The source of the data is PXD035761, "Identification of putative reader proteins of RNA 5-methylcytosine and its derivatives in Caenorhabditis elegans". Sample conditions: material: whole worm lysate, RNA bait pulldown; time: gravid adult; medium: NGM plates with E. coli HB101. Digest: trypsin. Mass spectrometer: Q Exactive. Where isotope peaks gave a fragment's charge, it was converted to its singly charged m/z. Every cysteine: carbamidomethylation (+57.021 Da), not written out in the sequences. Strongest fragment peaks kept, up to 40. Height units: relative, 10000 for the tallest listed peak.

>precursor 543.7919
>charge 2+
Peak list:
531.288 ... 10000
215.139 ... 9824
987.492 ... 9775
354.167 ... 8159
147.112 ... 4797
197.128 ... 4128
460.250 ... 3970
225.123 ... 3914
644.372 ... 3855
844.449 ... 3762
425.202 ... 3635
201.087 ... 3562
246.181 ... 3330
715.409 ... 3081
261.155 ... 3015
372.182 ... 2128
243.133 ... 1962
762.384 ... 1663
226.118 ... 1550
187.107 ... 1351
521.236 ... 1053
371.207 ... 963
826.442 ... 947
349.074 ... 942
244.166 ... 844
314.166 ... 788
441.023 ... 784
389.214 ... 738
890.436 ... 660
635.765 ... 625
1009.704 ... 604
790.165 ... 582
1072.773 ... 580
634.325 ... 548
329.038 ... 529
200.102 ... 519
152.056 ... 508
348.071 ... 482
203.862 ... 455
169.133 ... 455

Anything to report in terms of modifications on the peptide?
Nope.

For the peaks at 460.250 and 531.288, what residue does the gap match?
Observed difference: 71.038. Matching residue: alanine (A). Residue mass: 71.037.

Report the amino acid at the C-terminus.
Lysine (K).

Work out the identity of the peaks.
531.288 (y5), 215.139 (a2), 354.167 (b3-H2O), 147.112 (y1), 460.250 (y4), 225.123 (b2-H2O), 644.372 (y6), 844.449 (y8), 425.202 (b4-H2O), 201.087 (int(EA)), 715.409 (y7), 261.155 (y2), 243.133 (b2), 389.214 (y3), 200.102 (int(AQ))

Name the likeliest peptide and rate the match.
ELEAIAAQNK [secure, 99%]

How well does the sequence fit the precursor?
The calculated m/z equals 543.7931; accordingly, the error equals -2.2 ppm.

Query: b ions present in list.
b2.

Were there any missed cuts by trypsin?
No missed sites.

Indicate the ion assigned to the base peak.
At m/z 531.288: y5, corresponding to the last 5 residues (AAQNK), charge 1+.